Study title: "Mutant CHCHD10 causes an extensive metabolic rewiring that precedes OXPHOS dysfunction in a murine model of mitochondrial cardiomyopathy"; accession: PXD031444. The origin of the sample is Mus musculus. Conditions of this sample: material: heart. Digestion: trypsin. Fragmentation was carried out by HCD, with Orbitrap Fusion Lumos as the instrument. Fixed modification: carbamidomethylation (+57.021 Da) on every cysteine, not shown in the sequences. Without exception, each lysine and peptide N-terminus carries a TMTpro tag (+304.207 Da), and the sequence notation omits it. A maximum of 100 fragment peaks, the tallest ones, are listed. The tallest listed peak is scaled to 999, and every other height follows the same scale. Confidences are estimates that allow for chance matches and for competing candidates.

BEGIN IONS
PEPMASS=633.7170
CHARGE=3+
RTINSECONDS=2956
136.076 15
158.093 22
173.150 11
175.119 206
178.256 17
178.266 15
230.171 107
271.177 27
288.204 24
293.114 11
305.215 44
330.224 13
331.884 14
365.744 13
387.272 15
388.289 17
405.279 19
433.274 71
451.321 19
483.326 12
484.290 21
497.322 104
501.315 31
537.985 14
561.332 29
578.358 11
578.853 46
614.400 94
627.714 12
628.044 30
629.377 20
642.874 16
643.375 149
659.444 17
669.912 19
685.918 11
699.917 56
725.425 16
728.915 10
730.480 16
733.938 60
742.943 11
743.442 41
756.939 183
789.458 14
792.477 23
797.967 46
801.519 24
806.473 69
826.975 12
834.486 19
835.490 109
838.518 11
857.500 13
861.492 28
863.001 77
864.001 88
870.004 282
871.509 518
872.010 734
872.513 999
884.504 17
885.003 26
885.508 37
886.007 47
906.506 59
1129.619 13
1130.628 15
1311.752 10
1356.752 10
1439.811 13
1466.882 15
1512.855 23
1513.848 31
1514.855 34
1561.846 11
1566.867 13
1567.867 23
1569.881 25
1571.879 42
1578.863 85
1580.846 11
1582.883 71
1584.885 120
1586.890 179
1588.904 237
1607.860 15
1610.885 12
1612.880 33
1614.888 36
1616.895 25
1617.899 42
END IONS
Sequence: QQKYEINVLR, probability 99%
Precursor error: +3.0 ppm
Share of listed intensity explained: 25%
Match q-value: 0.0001
Neutral mass: 1898.129 Da
Order taken from the database: none
What each peak is: 175.119 y1 | 288.204 y2 | 387.272 y3 | 501.315 y4 | 614.400 y5 | 743.442 y6 | 906.506 y7 | 669.912 y8(2+) | 733.938 y9(2+) | 433.274 b1 | 561.332 b2 | 497.322 b3(2+) | 578.853 b4(2+) | 643.375 b5(2+) | 699.917 b6(2+) | 756.939 b7(2+) | 806.473 b8(2+) | 158.093 y1-NH3 | 271.177 y2-NH3 | 484.290 y4-NH3 | 725.425 y6-H2O | 797.967 b8-NH3(2+) | 405.279 a1 | 627.714 p-H2O(3+) | 628.044 p-NH3(3+) | 136.076 imm Y | 305.215 cleaved tag